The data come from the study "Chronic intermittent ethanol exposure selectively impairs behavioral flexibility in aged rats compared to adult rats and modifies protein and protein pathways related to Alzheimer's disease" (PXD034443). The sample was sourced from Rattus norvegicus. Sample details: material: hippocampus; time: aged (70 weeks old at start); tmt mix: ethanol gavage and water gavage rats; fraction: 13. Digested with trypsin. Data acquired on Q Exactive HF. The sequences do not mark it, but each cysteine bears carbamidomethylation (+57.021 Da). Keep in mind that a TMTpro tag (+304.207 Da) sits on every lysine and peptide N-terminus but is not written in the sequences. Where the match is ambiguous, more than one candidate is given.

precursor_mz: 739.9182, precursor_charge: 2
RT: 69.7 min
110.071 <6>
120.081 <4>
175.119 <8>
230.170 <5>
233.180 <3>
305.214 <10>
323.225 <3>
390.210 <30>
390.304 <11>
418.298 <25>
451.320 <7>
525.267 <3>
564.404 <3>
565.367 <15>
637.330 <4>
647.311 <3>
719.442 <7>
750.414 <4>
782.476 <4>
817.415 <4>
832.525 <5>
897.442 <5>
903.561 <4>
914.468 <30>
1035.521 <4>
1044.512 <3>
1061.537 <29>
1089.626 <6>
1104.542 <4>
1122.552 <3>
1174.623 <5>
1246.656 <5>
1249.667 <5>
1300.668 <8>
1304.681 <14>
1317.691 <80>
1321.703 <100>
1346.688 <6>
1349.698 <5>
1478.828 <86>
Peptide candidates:
* IFPGLAADQSR	99%
Molecular formula: C60[13C]7H108N16[15N]2O19
Error: +0.3 ppm
Explained intensity: 51%
Backbone bonds with an ion: 8 of 10
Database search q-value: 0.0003
Measured neutral mass: 1477.822 Da
Order taken from the database: A7-D8, Q9-S10
Fragment matches: 120.081 immonium F, 175.119 y1, 305.214 tag ion, 390.210 y3, 390.304 a1, 418.298 b1, 525.267 internal PGLAAD, 565.367 b2, 647.311 y6, 719.442 b4, 817.415 y8, 832.525 b5, 897.442 y9-NH3, 903.561 b6, 914.468 y9, 1044.512 y10-NH3, 1061.537 y10, 1089.626 b8, 1478.828 prec